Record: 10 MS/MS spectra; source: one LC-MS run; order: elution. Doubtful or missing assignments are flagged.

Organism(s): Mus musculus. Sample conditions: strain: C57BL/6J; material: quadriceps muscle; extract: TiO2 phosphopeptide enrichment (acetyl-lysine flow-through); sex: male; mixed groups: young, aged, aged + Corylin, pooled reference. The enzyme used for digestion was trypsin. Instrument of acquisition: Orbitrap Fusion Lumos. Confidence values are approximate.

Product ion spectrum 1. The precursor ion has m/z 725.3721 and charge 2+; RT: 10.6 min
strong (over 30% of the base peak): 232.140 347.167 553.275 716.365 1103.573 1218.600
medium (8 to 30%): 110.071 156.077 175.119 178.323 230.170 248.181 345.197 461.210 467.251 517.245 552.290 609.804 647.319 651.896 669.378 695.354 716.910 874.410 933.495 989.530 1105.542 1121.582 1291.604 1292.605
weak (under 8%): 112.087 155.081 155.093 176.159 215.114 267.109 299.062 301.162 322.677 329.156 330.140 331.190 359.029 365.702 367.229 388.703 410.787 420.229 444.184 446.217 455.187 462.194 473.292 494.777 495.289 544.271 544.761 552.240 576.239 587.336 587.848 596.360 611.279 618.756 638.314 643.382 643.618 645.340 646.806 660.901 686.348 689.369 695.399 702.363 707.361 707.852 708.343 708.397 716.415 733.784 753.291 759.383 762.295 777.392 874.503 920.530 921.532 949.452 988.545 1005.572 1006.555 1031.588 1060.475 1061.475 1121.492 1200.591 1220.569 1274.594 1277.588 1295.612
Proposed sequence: [TMT6plex]-DGDK[TMT6plex]NN[Deamidated]DGR
Probability: 99%
Close rivals: none
Modified residues: a TMT 6/10/11-plex tag on the N-terminus, a TMT 6/10/11-plex tag on K4 and deamidation on N6
Annotation: 232.140 -> y2 | 716.365 -> parent-H2O²⁺ | 347.167 -> y3 | 1218.600 -> b7 | 1103.573 -> b6 | 553.275 -> y8²⁺ | 517.245 -> b3 | 467.251 -> y6²⁺ | 230.170 -> tag ion | 552.290 -> b6²⁺ | 609.804 -> b7²⁺ | 933.495 -> y6 | 345.197 -> b1 | 175.119 -> y1 | 1105.542 -> y8 | 1200.591 -> b7-H2O | 702.363 -> int DK[TMT6plex]NN[Deamidated] | 462.194 -> y4 | 329.156 -> y3-H2O | 444.184 -> y4-H2O | 988.545 -> b5 | 215.114 -> y2-NH3 | 587.336 -> int DK[TMT6plex]N | 874.503 -> b4 | 112.087 -> immonium R-NH3 | 576.239 -> y5 | 544.271 -> y8-H2O²⁺ | 638.314 -> b8²⁺ | 473.292 -> int DK[TMT6plex] | 330.140 -> y3-NH3 | 494.777 -> b5²⁺ | 544.761 -> y8-NH3²⁺

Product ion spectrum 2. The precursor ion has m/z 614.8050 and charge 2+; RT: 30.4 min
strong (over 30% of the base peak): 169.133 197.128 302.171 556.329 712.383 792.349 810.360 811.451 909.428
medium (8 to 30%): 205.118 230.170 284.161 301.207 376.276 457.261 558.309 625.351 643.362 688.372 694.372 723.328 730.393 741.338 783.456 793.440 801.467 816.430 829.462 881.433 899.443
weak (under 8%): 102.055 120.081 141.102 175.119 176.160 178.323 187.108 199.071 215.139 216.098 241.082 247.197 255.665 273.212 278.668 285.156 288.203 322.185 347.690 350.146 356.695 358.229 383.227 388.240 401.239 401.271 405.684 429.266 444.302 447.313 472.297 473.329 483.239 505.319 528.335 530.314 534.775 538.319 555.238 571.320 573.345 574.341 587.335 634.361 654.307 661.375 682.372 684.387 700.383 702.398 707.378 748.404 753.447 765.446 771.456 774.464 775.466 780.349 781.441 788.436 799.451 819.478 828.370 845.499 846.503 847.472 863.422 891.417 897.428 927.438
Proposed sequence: [TMT6plex]-ASS[Phospho]VSSVPVS
Probability: 98%
Close rivals: none
Modified residues: a TMT 6/10/11-plex tag on the N-terminus and phosphorylation on S3
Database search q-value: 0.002
Peptide ends: one end was not made by the enzyme
Annotation: 302.171 -> y3 | 909.428 -> b7-H2O | 810.360 -> b6-H2O | 556.329 -> b4-H3PO4 | 829.462 -> b7-H3PO4 | 730.393 -> b6-H3PO4 | 723.328 -> b5-H2O | 457.261 -> b3-H3PO4 | 230.170 -> tag ion | 899.443 -> a7 | 301.207 -> b1 | 643.362 -> b5-H3PO4 | 284.161 -> y3-H2O | 205.118 -> y2 | 741.338 -> b5 | 388.240 -> b2 | 927.438 -> b7 | 273.212 -> a1 | 828.370 -> b6 | 654.307 -> b4 | 555.238 -> b3 | 187.108 -> y2-H2O | 401.239 -> y4 | 383.227 -> y4-H2O

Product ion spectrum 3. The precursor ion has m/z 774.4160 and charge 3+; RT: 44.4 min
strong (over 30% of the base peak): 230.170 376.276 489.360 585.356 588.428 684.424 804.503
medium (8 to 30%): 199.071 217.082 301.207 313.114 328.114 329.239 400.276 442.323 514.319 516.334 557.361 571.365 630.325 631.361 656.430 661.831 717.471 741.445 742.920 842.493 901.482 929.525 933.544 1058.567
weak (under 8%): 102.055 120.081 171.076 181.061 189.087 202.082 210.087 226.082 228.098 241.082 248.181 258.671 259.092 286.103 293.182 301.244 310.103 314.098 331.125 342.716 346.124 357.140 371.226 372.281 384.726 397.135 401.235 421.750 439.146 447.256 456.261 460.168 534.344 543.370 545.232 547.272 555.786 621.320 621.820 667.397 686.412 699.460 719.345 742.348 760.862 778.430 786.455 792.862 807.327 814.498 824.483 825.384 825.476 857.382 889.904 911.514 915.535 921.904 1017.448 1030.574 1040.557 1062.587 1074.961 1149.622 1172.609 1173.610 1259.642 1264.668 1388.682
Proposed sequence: [TMT6plex]-AVNAVGTSENSQ[Deamidated]ESEVIK[TMT6plex]
Probability: 95%
Close rivals: none
Modified residues: a TMT 6/10/11-plex tag on the N-terminus, deamidation on Q12 and a TMT 6/10/11-plex tag on K18
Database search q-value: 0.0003
Annotation: 489.360 -> y2 | 376.276 -> y1 | 684.424 -> b5 | 585.356 -> b4 | 588.428 -> y3 | 804.503 -> y5 | 230.170 -> tag ion | 741.445 -> b6 | 842.493 -> b7 | 514.319 -> b3 | 717.471 -> y4 | 1058.567 -> b9 | 933.544 -> y6 | 217.082 -> int SE | 929.525 -> b8 | 199.071 -> int SE-H2O | 400.276 -> b2 | 656.430 -> a5 | 557.361 -> a4 | 313.114 -> int SEN-H2O | 328.114 -> int SQ[Deamidated]E-H2O | 301.207 -> b1 | 1173.610 -> b10 isotope | 1172.609 -> b10 | 911.514 -> b8-H2O | 331.125 -> int SEN | 102.055 -> immonium E | 1062.587 -> y7 | 171.076 -> int TS-H2O | 915.535 -> y6-H2O | 189.087 -> int TS | 202.082 -> int NS | 241.082 -> int Q[Deamidated]E-H2O | 814.498 -> a7 | 346.124 -> int SQ[Deamidated]E | 824.483 -> b7-H2O | 699.460 -> y4-H2O | 259.092 -> int Q[Deamidated]E | 1149.622 -> y8 | 1040.557 -> b9-H2O | 1388.682 -> b12 | 1259.642 -> b11 | 1030.574 -> a9 | 460.168 -> int ENSQ[Deamidated] | 667.397 -> b5-NH3 | 372.281 -> a2

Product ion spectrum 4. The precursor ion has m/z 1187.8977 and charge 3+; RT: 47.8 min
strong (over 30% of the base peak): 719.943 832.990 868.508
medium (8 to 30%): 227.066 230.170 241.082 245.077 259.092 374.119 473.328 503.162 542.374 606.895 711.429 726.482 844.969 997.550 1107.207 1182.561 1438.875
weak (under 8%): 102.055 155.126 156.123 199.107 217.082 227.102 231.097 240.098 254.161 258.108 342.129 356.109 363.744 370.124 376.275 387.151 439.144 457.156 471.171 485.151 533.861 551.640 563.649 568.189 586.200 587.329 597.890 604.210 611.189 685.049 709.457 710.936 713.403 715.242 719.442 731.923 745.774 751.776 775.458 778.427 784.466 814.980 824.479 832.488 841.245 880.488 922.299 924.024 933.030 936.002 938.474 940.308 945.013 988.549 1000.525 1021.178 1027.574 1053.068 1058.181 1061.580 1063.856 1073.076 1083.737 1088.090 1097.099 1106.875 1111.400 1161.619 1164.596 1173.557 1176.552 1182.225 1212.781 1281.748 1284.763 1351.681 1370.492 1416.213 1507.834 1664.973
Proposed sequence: [TMT6plex]-M[Oxidation]S[Phospho]DEETEQVEEEAQEEEEK[TMT6plex]PRPK[TMT6plex] selected as M+2
Probability: 45%
Close rivals: [TMT6plex]-M[Oxidation]SDEET[Phospho]EQVEEEAQEEEEK[TMT6plex]PRPK[TMT6plex] selected as M+2 (prob. 15%)
Annotation under the best match: 542.374 -> y5²⁺ | 230.170 -> tag ion | 473.328 -> y2 | 726.482 -> y4 | 606.895 -> y6²⁺ | 363.744 -> y4²⁺ | 709.457 -> y4-NH3 | 1083.737 -> y5 | 597.890 -> y6-H2O²⁺ | 102.055 -> immonium E | 1212.781 -> y6 | 376.275 -> y1 | 533.861 -> y5-NH3²⁺

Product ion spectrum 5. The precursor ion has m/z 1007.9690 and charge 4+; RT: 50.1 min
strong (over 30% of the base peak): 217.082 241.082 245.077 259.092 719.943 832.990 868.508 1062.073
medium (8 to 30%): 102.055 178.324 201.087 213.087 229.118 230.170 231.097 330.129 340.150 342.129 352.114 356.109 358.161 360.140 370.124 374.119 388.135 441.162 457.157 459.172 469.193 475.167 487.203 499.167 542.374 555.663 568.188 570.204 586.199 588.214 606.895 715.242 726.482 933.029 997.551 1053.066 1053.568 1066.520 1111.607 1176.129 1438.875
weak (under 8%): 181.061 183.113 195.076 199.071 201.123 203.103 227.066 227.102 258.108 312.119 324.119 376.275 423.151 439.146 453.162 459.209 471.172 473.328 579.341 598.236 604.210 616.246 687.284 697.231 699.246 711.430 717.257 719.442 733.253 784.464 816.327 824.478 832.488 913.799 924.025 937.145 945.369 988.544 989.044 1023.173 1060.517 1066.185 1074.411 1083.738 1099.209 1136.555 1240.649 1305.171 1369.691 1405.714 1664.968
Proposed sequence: [TMT6plex]-S[Phospho]DEETEQVEEEAQEEEEVQEEEK[TMT6plex]PRPK[TMT6plex] selected as M+2
Probability: 20%
Close rivals: [TMT6plex]-SDEET[Phospho]EQVEEEAQEEEEVQEEEK[TMT6plex]PRPK[TMT6plex] selected as M+2 (prob. 15%); [TMT6plex]-S[Phospho]DEETEQVEEEAQ[Deamidated]EEEEVQEEEK[TMT6plex]PRPK[TMT6plex] selected as M+1 (prob. 10%); [TMT6plex]-S[Phospho]DEETEQVEEEAQEEEEVQ[Deamidated]EEEK[TMT6plex]PRPK[TMT6plex] selected as M+1 (prob. 5%)
Annotation under the best match: 230.170 -> tag ion | 726.482 -> y4 | 542.374 -> y5²⁺ | 606.895 -> y6²⁺ | 102.055 -> immonium E | 473.328 -> y2 | 1083.738 -> y5 | 376.275 -> y1

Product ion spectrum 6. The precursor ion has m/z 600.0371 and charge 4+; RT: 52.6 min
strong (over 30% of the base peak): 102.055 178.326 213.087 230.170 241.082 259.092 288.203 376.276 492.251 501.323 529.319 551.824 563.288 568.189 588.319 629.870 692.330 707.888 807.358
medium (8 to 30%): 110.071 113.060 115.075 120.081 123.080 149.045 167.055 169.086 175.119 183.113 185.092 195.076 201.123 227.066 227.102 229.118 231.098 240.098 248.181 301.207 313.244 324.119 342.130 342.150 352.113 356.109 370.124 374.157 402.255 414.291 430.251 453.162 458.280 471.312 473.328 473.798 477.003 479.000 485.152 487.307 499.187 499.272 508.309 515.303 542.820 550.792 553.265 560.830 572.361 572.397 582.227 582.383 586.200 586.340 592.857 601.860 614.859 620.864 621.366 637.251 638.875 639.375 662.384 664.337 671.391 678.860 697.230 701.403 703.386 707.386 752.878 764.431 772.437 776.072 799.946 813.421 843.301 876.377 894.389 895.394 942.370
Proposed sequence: [TMT6plex]-C[Methylthio]LAENSM[Oxidation]GVSS[Phospho]TK[TMT6plex]AELR selected as M+1
Probability: 45%
Close rivals: [TMT6plex]-C[Methylthio]LAENSM[Oxidation]GVS[Phospho]STK[TMT6plex]AELR selected as M+1 (prob. 5%)
Annotation under the best match: 230.170 -> tag ion | 563.288 -> b3 | 551.824 -> y8-H3PO4²⁺ | 629.870 -> y10-H3PO4²⁺ | 102.055 -> immonium E | 692.330 -> b4 | 492.251 -> b2 | 288.203 -> y2 | 678.860 -> y10²⁺ | 876.377 -> b6-NH3 | 175.119 -> y1 | 703.386 -> y11-H3PO4²⁺ | 473.798 -> y6²⁺ | 664.337 -> a4 | 508.309 -> y7-H3PO4²⁺

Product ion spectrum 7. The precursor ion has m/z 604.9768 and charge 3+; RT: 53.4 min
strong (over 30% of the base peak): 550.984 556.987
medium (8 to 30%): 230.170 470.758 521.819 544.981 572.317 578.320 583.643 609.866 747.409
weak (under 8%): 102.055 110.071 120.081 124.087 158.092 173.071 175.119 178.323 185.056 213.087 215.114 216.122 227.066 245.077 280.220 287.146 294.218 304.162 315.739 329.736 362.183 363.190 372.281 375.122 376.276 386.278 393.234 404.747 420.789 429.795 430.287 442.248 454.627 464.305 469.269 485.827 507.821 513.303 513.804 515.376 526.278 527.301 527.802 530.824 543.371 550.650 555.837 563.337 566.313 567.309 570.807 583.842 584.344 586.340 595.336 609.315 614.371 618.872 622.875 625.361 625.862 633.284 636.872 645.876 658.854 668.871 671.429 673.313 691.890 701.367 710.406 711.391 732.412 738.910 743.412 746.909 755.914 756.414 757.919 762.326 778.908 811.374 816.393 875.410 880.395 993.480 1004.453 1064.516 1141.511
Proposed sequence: [TMT6plex]-K[TMT6plex]AIS[Phospho]SDM[Oxidation]FFGR
Probability: 50%
Close rivals: [TMT6plex]-K[TMT6plex]AISS[Phospho]DM[Oxidation]FFGR (prob. 45%)
Annotation under the best match: 572.317 -> parent-H3PO4³⁺ | 521.819 -> b6-H3PO4²⁺ | 583.643 -> parent-CH4SO³⁺ | 230.170 -> tag ion | 609.315 -> y5-CH4SO | 420.789 -> b4-H3PO4²⁺ | 386.278 -> b3²⁺ | 329.736 -> b2²⁺ | 120.081 -> immonium F | 294.218 -> b1²⁺ | 175.119 -> y1 | 595.336 -> b7-H3PO4²⁺ | 811.374 -> y7-CH4SO | 526.278 -> y4 | 158.092 -> y1-NH3 | 570.807 -> b6²⁺ | 673.313 -> y5 | 362.183 -> y3-NH3 | 668.871 -> b8-H3PO4²⁺ | 464.305 -> b5-H3PO4²⁺ | 215.114 -> y2-NH3

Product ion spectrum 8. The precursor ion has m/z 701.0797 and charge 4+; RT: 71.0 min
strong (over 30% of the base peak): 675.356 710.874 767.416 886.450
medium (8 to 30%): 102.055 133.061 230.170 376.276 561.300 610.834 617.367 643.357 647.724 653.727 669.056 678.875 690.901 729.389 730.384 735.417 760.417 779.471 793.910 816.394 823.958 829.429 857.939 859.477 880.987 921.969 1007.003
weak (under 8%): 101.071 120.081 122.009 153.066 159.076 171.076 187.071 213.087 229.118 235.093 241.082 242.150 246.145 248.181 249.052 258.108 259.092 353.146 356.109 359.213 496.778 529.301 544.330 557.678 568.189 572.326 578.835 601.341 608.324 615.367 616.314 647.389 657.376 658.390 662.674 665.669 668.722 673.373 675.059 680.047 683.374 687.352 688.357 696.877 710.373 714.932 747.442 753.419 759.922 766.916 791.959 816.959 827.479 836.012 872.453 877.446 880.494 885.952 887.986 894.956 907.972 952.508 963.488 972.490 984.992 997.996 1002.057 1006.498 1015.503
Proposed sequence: [TMT6plex]-ELEEISERLEEAGGATS[Phospho]AQVEMN
Probability: 75%
Close rivals: [TMT6plex]-ELEEISERLEEAGGAT[Phospho]SAQVEMN (prob. 25%)
Annotation under the best match: 886.450 -> b14²⁺ | 133.061 -> y1 | 793.910 -> b11²⁺ | 230.170 -> tag ion | 921.969 -> b15²⁺ | 1007.003 -> b17-H3PO4²⁺ | 857.939 -> b13²⁺ | 829.429 -> b12²⁺ | 730.384 -> b4 | 102.055 -> immonium E | 729.389 -> b10²⁺ | 963.488 -> b16-H2O²⁺ | 608.324 -> b8²⁺ | 877.446 -> b14-H2O²⁺ | 972.490 -> b16²⁺ | 359.213 -> b1 | 601.341 -> b3 | 258.108 -> int EAG | 101.071 -> immonium Q

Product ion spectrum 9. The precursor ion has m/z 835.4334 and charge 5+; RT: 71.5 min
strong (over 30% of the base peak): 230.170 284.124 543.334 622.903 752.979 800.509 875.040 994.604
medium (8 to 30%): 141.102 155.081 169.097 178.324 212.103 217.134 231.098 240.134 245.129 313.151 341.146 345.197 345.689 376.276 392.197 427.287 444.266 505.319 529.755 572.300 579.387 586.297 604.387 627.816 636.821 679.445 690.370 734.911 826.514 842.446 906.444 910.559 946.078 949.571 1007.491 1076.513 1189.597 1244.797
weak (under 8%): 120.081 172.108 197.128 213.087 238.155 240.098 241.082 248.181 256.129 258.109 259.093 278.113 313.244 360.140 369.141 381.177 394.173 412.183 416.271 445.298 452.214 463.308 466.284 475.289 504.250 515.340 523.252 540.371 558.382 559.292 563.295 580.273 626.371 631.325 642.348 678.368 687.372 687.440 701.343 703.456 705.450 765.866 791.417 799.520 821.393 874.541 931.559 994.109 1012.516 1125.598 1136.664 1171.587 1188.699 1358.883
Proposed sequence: [TMT6plex]-DVVM[Oxidation]TDTS[Phospho]ITEEQAGPGEPAAPFFISK[TMT6plex]PVVQ[Deamidated]K[TMT6plex]
Probability: 90%
Close rivals: none
Modified residues: a TMT 6/10/11-plex tag on the N-terminus, oxidation on M4, phosphorylation on S8, a TMT 6/10/11-plex tag on K27, deamidation on Q31 and a TMT 6/10/11-plex tag on K32
Annotation: 875.040 -> y11²⁺ | 800.509 -> y5 | 994.604 -> y14²⁺ | 284.124 -> int PGE | 230.170 -> tag ion | 543.334 -> b3 | 752.979 -> y9²⁺ | 622.903 -> y7²⁺ | 906.444 -> b6 | 679.445 -> y8²⁺ | 1076.513 -> b8-H3PO4 | 376.276 -> y1 | 169.097 -> int PA | 245.129 -> int PF | 910.559 -> y12²⁺ | 217.134 -> int PF-CO | 690.370 -> b4 | 240.134 -> int PAA | 604.387 -> y3 | 155.081 -> int GP | 392.197 -> int PFF | 505.319 -> y2 | 341.146 -> int GPGE | 949.571 -> int PFFISK[TMT6plex] | 1189.597 -> b9-H3PO4 | 826.514 -> y10²⁺ | 444.266 -> b2 | 842.446 -> b6-CH4SO | 579.387 -> y6²⁺ | 212.103 -> int GPG | 141.102 -> int PA-CO | 1244.797 -> y7 | 231.098 -> int TE | 1007.491 -> b7 | 345.197 -> b1 | 946.078 -> y13²⁺ | 427.287 -> int SK[TMT6plex]-H2O | 120.081 -> immonium F | 240.098 -> int EQ-H2O | 241.082 -> int EE-H2O | 445.298 -> int SK[TMT6plex] | 705.450 -> int FISK[TMT6plex] | 523.252 -> int PGEPAA | 360.140 -> int TEE | 791.417 -> b5 | 626.371 -> b4-CH4SO | 258.109 -> int EQ | 381.177 -> int PGEP | 515.340 -> a3 | 703.456 -> y4 | 540.371 -> int ISK[TMT6plex]-H2O | 416.271 -> a2 | 452.214 -> int PGEPA | 631.325 -> int PAAPFF | 558.382 -> int ISK[TMT6plex] | 259.093 -> int EE | 213.087 -> int TE-H2O | 197.128 -> int PV

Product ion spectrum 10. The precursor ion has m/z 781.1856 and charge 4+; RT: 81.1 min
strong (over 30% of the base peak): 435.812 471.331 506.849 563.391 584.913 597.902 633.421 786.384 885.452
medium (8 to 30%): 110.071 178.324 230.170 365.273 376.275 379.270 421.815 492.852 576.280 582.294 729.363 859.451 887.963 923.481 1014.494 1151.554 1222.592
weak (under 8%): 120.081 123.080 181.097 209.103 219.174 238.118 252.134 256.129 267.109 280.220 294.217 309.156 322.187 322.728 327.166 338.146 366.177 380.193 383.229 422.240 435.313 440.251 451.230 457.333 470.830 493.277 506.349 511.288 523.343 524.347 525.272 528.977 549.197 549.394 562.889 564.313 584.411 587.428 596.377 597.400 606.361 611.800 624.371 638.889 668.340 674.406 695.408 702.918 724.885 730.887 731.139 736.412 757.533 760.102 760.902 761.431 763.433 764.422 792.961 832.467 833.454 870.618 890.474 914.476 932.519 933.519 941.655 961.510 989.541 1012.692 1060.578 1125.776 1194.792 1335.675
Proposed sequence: [TMT6plex]-K[TMT6plex]GLIAAIC[Trioxidation]AGPTALLAHEVGFGC[Methylthio]K[TMT6plex]
Probability: 90%
Close rivals: none
Modified residues: a TMT 6/10/11-plex tag on the N-terminus, a TMT 6/10/11-plex tag on K1, trioxidation on C8, methylthio (MMTS) blocking on C23 and a TMT 6/10/11-plex tag on K24
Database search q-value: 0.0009
Annotation: 506.849 -> b6²⁺ | 563.391 -> b7²⁺ | 471.331 -> b5²⁺ | 435.812 -> b4²⁺ | 786.384 -> y5 | 885.452 -> y6 | 1014.494 -> y7 | 1151.554 -> y8 | 379.270 -> b3²⁺ | 887.963 -> y15²⁺ | 230.170 -> tag ion | 923.481 -> y16²⁺ | 582.294 -> y3 | 1222.592 -> y9 | 376.275 -> y1 | 729.363 -> y4 | 110.071 -> immonium H | 576.280 -> y8²⁺ | 859.451 -> y14²⁺ | 870.618 -> b4 | 1012.692 -> b6 | 1335.675 -> y10 | 941.655 -> b5 | 120.081 -> immonium F | 525.272 -> y2 | 724.885 -> y11²⁺ | 294.217 -> b1²⁺ | 702.918 -> b10²⁺ | 267.109 -> int HE | 757.533 -> b3 | 383.229 -> int PTAL | 587.428 -> b1 | 338.146 -> int AHE | 611.800 -> y9²⁺ | 322.728 -> b2²⁺ | 327.166 -> int AGPT | 914.476 -> y16-H2O²⁺ | 668.340 -> y10²⁺ | 238.118 -> int GPT-H2O | 1125.776 -> b7 | 792.961 -> b12-H2O²⁺ | 209.103 -> int AH | 451.230 -> int LAHE | 638.889 -> b8²⁺ | 674.406 -> b9²⁺ | 256.129 -> int GPT | 322.187 -> int LAH | 366.177 -> int HEV